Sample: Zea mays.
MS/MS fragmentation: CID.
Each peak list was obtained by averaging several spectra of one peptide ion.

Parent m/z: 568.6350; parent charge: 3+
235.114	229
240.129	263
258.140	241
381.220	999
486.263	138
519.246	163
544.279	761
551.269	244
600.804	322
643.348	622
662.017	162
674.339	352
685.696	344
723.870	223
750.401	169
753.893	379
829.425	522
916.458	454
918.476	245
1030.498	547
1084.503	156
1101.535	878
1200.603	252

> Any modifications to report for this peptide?
No.

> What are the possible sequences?
GTVVFVANSWVYPHK (0.99)

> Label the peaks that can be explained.
235.114 [int PH], 240.129 [b_3-H2O], 258.140 [b_3], 381.220 [y_3], 486.263 [b_5-H2O], 544.279 [y_4], 551.269 [y_9^2], 600.804 [y_10^2], 643.348 [y_5], 674.339 [y_11^2], 723.870 [y_12^2], 829.425 [y_6], 916.458 [y_7], 1030.498 [y_8], 1084.503 [y_9-NH3], 1101.535 [y_9], 1200.603 [y_10]

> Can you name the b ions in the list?
b3.